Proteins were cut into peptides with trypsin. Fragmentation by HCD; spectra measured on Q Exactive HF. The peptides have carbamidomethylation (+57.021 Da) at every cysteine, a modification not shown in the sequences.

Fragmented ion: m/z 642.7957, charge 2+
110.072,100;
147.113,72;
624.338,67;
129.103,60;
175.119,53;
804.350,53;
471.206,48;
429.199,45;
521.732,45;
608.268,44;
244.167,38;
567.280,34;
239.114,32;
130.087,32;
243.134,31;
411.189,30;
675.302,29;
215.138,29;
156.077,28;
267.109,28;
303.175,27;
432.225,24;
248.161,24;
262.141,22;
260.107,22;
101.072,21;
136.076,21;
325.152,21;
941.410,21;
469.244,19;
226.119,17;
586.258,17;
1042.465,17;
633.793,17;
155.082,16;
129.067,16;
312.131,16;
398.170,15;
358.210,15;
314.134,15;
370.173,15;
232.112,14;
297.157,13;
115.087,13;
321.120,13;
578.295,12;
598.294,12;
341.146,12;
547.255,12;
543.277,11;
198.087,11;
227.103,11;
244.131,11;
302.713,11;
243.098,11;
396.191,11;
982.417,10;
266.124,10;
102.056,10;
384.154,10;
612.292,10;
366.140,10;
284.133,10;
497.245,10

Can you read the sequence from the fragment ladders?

Precursor: m/z 642.7957; charge: 2+; neutral mass: 1283.577 Da.

We read the y series from the C-terminus, starting from water plus a proton (19.018):
y1 175.119: +156.101 = R
y2 303.175: +128.056 = Q
y3 432.225: +129.050 = E
y4 547.255: +115.030 = D
y5 675.302: +128.047 = Q
y6 804.350: +129.048 = E
y7 941.410: +137.060 = H
y8 1042.465: +101.055 = T
Intact peptide (MH+) less the final y ion: 242.12 = a mass that would fit E + L/I, or K + N, or N + Q

b series, N-terminal end first, starting from the mass of a proton (1.007):
b2 243.134: +242.127 = a mass that would fit E + L/I, or K + N
b 982.417: +739.283 = an unresolved gap
The whole peptide (MH+ - H2O) lies 284.16 above the last b ion, matching a mass that would fit Q + R

The steps fix (242.127 Da)THEQDEQR, where a mass stands for residues that they leave open.

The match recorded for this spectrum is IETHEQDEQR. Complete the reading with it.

242.127: IE, 242.127 by calculation
The peptide's calculated mass is 1283.574 Da.

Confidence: confident
Peak assignments:
110.072 H immonium
175.119 y1
804.350 y6
471.206 y7(2+)
521.732 y8(2+)
243.134 b2
675.302 y5
215.138 a2
303.175 y2
432.225 y3
101.072 Q immonium
941.410 y7
586.258 y9(2+)
1042.465 y8
633.793 p-H2O(2+)
547.255 y4
982.417 b8
102.056 E immonium